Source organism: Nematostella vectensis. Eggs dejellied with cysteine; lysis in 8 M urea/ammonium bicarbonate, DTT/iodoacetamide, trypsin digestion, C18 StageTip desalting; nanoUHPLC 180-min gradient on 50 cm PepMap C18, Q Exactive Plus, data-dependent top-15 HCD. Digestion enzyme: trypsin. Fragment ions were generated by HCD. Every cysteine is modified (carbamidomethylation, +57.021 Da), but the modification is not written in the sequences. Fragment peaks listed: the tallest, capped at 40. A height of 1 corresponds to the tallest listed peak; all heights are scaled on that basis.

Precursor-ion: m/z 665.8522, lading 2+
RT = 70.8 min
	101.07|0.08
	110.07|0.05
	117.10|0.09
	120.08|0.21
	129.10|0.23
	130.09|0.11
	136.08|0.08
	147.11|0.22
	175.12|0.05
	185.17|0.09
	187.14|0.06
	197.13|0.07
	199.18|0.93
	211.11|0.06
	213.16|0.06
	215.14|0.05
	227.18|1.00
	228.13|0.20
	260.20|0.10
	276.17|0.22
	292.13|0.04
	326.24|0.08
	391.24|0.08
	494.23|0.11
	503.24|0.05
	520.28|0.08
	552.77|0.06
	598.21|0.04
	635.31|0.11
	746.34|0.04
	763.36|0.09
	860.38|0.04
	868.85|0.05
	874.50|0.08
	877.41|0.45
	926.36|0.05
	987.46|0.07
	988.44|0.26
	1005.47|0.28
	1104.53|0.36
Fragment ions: 227.18: b2 | 199.18: a2 | 877.41: y7 | 1104.53: y9 | 1005.47: y8 | 988.44: y8-17 | 129.10: y1-18 | 147.11: y1 | 228.13: internal VQ | 494.23: y8-18(2+) | 130.09: y1-17 | 635.31: y5 | 260.20: y2 | 185.17: internal LV-28 | 763.36: y6 | 520.28: y4 | 391.24: y3 | 101.07: Q immonium | 326.24: b3 | 987.46: y8-18 | 552.77: y9(2+) | 213.16: internal LV | 503.24: y8(2+) | 746.34: y6-17 | 860.38: y7-17
Likeliest peptide: LLVQNQDEMLK, 0.99
Modifications: none
Elemental formula: C57H99N15O19S
Calculated mass: 1329.6962 Da
Matched intensity: 81%
Bond coverage: 9 of 10
Measured neutral mass: 1329.690 Da
Order not shown by the fragments: none